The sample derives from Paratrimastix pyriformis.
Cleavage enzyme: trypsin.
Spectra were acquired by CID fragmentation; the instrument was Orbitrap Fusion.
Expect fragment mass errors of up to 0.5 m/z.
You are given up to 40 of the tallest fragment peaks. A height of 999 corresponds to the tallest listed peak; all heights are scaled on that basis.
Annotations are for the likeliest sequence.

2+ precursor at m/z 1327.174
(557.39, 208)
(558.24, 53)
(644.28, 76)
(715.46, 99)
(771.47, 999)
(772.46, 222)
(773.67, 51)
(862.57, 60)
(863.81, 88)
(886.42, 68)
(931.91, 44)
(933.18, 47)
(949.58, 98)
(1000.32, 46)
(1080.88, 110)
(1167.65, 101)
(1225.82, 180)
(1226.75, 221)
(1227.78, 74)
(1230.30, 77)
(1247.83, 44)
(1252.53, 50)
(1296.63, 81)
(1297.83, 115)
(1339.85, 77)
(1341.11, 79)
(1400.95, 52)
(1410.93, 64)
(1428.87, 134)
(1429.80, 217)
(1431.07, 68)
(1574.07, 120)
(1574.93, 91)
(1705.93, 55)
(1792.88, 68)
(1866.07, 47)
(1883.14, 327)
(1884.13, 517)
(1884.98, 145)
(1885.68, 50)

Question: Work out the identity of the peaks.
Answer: {"y7": 771.47, "y8": 886.42, "y11": 1225.82, "y12": 1339.85, "y14": 1574.07, "b3": 557.39, "b4": 644.28, "b5": 715.46, "b6": 862.57, "b7": 949.58, "b8": 1080.88, "b9": 1167.65, "b11": 1428.87, "b15": 1883.14, "b10-H2O": 1296.63, "b10-NH3": 1297.83, "b11-H2O": 1410.93, "b15-NH3": 1866.07, "a11": 1400.95, "b3 13C": 558.24, "y7 13C": 772.46, "y14 13C": 1574.93}

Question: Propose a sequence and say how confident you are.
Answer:
1. (+229.16)-IVDSAFSMSFNPELDPLVEASR (99%)

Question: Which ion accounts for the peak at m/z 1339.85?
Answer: The peak at m/z 1339.85 comes from y12, that is, the last 12 residues (NPELDPLVEASR), charge 1+.

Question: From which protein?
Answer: Methionine aminopeptidase 2 (PAPYR_4890, A0ABQ8UIP8), residues 256 to 277.

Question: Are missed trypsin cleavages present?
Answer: None.

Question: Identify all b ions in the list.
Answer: b3, b4, b5, b6, b7, b8, b9, b11 and b15.